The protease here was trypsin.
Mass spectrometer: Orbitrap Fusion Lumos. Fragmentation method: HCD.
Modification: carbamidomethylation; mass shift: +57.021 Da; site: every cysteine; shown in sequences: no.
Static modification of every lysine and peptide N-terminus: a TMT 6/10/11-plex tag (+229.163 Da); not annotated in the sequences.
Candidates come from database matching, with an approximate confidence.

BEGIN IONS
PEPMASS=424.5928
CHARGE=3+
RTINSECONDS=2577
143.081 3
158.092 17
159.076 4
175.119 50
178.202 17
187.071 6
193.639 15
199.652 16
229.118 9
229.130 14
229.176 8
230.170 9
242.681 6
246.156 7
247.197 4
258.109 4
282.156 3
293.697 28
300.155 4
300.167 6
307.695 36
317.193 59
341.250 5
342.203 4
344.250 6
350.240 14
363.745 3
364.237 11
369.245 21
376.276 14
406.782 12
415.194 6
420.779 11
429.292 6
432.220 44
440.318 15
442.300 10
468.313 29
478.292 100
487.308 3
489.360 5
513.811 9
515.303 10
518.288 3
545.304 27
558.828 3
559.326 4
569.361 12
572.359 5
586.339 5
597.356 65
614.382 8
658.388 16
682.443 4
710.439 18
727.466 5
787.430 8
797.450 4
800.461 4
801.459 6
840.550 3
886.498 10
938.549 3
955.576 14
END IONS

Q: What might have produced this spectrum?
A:
- RVELLDAAR - 0.99

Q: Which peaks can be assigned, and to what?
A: 175.119 is y1 +R, 246.156 is y2 +A, 317.193 is y3 +A, 432.220 is y4 +D, 545.304 is y5 +L, 658.388 is y6 +L, 787.430 is y7 +E, 886.498 is y8 +V, 193.639 is b1^2 +R, 614.382 is b3 +VE, 307.695 is b3^2, 727.466 is b4 +L, 364.237 is b4^2, 840.550 is b5 +L, 420.779 is b5^2, 955.576 is b6 +D, 478.292 is b6^2, 513.811 is b7^2 +A, 158.092 is y1-NH3, 229.130 is y2-NH3, 300.167 is y3-NH3, 415.194 is y4-NH3, 468.313 is b2-NH3, 597.356 is b3-NH3, 710.439 is b4-NH3, 938.549 is b6-NH3, 143.081 is int AA, 159.076 is int DA-CO, 187.071 is int DA, 229.118 is int VE, 258.109 is int DAA, 300.155 is int LDA, 342.203 is int VEL, 230.170 is whole tag

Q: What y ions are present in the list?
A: y1, y2, y3, y4, y5, y6, y7 and y8.

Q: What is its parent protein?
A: N-acylglucosamine 2-epimerase (Renbp, P82343), residues 77 to 85.

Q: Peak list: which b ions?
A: b1, b3, b4, b5, b6 and b7.

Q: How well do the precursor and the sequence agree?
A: The m/z should be 424.5926 in theory, so the error is +0.4 ppm.